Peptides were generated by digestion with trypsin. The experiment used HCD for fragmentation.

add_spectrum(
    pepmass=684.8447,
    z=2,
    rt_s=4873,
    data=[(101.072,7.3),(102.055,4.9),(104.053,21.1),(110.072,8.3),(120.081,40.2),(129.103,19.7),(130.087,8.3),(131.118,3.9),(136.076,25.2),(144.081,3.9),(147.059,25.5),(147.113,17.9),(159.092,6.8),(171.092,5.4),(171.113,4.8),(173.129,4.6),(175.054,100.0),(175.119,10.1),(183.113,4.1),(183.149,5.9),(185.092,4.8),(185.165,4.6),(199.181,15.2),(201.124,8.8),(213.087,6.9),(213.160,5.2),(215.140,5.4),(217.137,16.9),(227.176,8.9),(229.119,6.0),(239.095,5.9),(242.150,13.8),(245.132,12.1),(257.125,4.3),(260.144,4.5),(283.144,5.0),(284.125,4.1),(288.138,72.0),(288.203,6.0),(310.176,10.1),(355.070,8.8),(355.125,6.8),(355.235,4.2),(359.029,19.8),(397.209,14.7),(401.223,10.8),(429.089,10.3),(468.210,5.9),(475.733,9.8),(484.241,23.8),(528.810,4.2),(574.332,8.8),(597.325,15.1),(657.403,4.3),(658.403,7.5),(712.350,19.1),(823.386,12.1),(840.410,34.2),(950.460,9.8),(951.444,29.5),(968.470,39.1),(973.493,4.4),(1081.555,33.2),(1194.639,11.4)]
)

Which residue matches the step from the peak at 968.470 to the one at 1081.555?
Subtraction gives 113.085, which matches the residue mass of leucine or isoleucine (L/I) (113.084).

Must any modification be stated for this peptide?
Yes. To report: carbamylation on the N-terminus.

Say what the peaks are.
101.072  Q immonium
104.053  M immonium
129.103  y1-H2O
130.087  y1-NH3
136.076  Y immonium
147.059  a1
147.113  y1
173.129  int LS-CO
175.054  b1
183.113  int LS-H2O
199.181  int LL-CO
201.124  int LS
227.176  int LL
229.119  int DL
242.150  int LQ
257.125  int QQ
260.144  a2
288.138  b2
310.176  y2
355.235  int LLQ
397.209  y3
401.223  b3
475.733  y8-H2O²⁺
484.241  y4
597.325  y5
712.350  y6
823.386  y7-NH3
840.410  y7
950.460  y8-H2O
951.444  y8-NH3
968.470  y8
1081.555  y9
1194.639  y10

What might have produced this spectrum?
(carb)-MLLQQDLSSYK
Confidence: very high
Other contenders: none in contention